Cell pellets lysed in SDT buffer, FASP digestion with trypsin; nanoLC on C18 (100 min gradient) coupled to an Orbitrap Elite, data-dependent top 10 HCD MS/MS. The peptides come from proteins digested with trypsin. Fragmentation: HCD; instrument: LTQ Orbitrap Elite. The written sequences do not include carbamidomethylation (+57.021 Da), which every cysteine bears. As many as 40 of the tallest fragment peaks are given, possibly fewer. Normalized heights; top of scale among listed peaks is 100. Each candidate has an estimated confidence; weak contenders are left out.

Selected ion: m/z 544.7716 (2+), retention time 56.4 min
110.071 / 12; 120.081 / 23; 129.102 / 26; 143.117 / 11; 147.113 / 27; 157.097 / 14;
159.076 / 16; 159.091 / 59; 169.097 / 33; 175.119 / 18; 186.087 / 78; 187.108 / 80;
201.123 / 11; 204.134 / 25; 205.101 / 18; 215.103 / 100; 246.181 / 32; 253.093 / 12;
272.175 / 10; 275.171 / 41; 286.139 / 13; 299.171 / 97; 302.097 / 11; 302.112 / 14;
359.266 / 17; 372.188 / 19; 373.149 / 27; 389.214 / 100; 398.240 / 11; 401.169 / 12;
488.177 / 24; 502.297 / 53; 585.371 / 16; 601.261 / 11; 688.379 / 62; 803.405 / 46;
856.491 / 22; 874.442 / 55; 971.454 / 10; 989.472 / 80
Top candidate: VDADWINAGK (99%)
Mods: none
Elemental formula: C48H73N13O16
Calculated mass: 1087.5298 Da
Matched intensity: 79%
Cleavages seen: 9 of 9
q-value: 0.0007
Observed mass: 1087.529 Da
Peak identities:
y1-H2O: 129.102
y1: 147.113
imm. W: 159.091
int(NA): 186.087
a2: 187.108
y2: 204.134
b2: 215.103
y3: 275.171
b3: 286.139
int(INA): 299.171
int(DAD): 302.097
int(DW): 302.112
y4-NH3: 372.188
int(ADW): 373.149
y4: 389.214
b4: 401.169
int(DADW): 488.177
y5: 502.297
y6: 688.379
y7: 803.405
y8: 874.442
y9-H2O: 971.454
y9: 989.472